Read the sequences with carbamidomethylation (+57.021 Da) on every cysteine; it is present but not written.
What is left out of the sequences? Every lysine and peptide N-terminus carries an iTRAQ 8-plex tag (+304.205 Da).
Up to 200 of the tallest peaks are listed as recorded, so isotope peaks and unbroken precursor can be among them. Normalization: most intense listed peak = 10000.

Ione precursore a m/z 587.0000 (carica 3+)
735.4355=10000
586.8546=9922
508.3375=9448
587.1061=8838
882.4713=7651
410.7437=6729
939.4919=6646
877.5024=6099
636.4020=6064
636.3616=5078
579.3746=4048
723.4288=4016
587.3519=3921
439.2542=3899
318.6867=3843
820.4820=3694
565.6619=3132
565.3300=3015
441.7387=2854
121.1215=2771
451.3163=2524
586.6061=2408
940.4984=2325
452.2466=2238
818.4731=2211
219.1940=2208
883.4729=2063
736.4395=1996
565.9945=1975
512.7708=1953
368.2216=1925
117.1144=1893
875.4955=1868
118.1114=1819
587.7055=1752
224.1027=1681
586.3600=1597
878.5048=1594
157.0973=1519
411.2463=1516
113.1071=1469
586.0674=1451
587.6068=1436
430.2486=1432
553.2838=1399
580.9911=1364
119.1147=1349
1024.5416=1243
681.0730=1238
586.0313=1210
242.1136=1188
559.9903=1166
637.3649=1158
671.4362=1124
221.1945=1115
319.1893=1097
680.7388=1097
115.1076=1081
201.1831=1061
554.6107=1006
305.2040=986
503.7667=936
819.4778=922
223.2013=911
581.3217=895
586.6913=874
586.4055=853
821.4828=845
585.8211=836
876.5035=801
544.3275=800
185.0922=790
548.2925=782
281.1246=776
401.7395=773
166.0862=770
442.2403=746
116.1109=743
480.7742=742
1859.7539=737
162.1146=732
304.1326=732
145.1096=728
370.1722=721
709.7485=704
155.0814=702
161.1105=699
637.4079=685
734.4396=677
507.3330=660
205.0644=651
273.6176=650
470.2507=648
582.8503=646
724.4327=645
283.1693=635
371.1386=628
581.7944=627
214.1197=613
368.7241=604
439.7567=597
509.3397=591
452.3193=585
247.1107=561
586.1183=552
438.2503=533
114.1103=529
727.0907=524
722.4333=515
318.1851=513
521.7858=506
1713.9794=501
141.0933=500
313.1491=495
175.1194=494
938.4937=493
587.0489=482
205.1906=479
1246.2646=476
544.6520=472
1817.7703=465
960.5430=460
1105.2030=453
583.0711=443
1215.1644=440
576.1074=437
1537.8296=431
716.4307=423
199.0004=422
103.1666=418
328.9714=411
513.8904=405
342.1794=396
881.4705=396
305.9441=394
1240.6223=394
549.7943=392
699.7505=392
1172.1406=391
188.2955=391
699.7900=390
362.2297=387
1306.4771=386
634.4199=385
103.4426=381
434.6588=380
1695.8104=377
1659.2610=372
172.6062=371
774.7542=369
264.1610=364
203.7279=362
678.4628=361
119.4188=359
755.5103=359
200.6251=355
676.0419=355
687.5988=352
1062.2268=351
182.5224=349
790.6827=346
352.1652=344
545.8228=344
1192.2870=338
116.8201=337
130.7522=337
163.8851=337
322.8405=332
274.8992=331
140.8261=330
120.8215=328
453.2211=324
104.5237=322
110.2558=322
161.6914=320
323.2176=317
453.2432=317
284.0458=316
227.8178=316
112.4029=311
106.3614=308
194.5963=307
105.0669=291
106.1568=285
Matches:
1) M[+15.9949]LAVM[+15.9949]GPSGAGK: 0.99
Chemical formula: C61[13C]14H131N19[15N]2O22S2; Precursor error: +8.7 ppm; Bond coverage: 11 of 11; Neutral mass: 1757.978 Da; Order taken from the database: none
Assigned peaks: 113.1071 -> tag reporter, 114.1103 -> tag reporter, 115.1076 -> tag reporter, 116.1109 -> tag reporter, 117.1144 -> tag reporter, 118.1114 -> tag reporter, 119.1147 -> tag reporter, 121.1215 -> tag reporter, 155.0814 -> int(GP), 157.0973 -> int(PS-CO), 185.0922 -> int(PS), 205.0644 -> int(M[+15.9949]G), 224.1027 -> int(GPS-H2O), 242.1136 -> int(GPS), 247.1107 -> int(VM[+15.9949]), 304.1326 -> int(VM[+15.9949]G), 313.1491 -> int(PSGA), 370.1722 -> int(PSGAG), 401.7395 -> y(6)-H2O(2+), 410.7437 -> y(6)(2+), 411.2463 -> y(6)(2+)+i, 430.2486 -> y(7)-H2O(2+), 439.2542 -> y(7)(2+), 439.7567 -> y(7)(2+)+i, 451.3163 -> y(1), 452.2466 -> b(1), 452.3193 -> y(1)+i, 453.2432 -> b(1)+i, 480.7742 -> y(8)-CH4SO(2+), 503.7667 -> y(8)-H2O(2+), 508.3375 -> y(2), 509.3397 -> y(2)+i, 512.7708 -> y(8)(2+), 565.3300 -> b(2), 565.6619 -> precursor-CH4SO(3+), 565.9945 -> precursor-CH4SO(3+)+i, 579.3746 -> y(3), 580.9911 -> precursor-H2O(3+), 581.3217 -> precursor-H2O(3+)+i, 636.3616 -> b(3), 636.4020 -> y(4), 637.3649 -> b(3)+i, 637.4079 -> y(4)+i, 671.4362 -> b(4)-CH4SO, 723.4288 -> y(5), 724.4327 -> y(5)+i, 735.4355 -> b(4), 736.4395 -> b(4)+i, 818.4731 -> b(5)-CH4SO, 819.4778 -> b(5)-CH4SO+i, 820.4820 -> y(6), 821.4828 -> y(6)+i, 875.4955 -> b(6)-CH4SO, 876.5035 -> b(6)-CH4SO+i, 877.5024 -> y(7), 878.5048 -> y(7)+i, 882.4713 -> b(5), 883.4729 -> b(5)+i, 939.4919 -> b(6), 940.4984 -> b(6)+i, 960.5430 -> y(8)-CH4SO, 1024.5416 -> y(8)

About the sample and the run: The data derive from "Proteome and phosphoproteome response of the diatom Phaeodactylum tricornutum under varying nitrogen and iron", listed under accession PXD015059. The sample was prepared from Phaeodactylum tricornutum. Sample conditions: material: cells; fraction: fraction 1. Run on LTQ Orbitrap Velos.